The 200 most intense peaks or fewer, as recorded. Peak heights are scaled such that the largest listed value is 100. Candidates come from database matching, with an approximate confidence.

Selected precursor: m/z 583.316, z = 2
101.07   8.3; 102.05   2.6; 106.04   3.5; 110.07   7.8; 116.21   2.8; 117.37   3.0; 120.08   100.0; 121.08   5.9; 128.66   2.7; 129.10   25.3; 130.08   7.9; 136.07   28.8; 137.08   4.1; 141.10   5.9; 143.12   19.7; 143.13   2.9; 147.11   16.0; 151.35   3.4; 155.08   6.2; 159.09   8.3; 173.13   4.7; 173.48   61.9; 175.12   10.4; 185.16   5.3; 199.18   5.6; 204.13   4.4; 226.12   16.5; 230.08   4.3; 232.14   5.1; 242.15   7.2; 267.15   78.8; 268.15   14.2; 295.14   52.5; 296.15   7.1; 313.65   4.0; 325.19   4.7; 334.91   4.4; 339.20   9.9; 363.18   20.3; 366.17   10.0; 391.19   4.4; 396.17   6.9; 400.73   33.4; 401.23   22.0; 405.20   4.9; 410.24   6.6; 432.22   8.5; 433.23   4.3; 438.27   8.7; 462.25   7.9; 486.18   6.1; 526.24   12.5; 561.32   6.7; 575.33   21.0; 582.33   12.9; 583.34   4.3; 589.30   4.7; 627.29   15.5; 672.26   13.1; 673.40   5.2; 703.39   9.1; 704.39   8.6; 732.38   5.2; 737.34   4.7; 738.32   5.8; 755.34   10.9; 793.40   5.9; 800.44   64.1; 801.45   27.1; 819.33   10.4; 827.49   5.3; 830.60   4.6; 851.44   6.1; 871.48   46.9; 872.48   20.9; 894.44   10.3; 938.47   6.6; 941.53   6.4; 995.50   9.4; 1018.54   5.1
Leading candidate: FFAPQLVSEK (prob. 99%)
Modified residues: none; Intensity explained: 59%; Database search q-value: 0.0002; Measured neutral mass: 1164.617 Da; Residues the ladder does not order: S8-E9
Assigned peaks: 147.11 y1 | 363.18 y3 | 462.25 y4 | 575.33 y5 | 703.39 y6 | 800.44 y7 | 400.73 y7²⁺ | 871.48 y8 | 295.14 b2 | 366.17 b3 | 129.10 y1-H2O | 130.08 y1-NH3 | 267.15 a2 | 226.12 int PQ | 242.15 int QL | 339.20 int PQL | 410.24 int APQL | 101.07 Q immonium | 102.05 E immonium | 120.08 F immonium | 121.08 F immonium iso1 | 268.15 a2 iso1 | 296.15 b2 iso1 | 401.23 y7²⁺ iso1 | 801.45 y7 iso1 | 872.48 y8 iso1

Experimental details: Sample species: Labeo rohita. SDS lysis, FASP trypsin digestion, C18 tip cleanup; 1 ug peptides on Easy-nLC 1200 with Orbitrap Fusion, 120 min gradient, DDA, label-free quantification. The sample: material: intestine tissue; treatment: vehicle (PBS injection); time: 48 hours post infection. The digesting enzyme was trypsin. The measurements used Orbitrap Fusion as the mass spectrometer and HCD for fragmentation.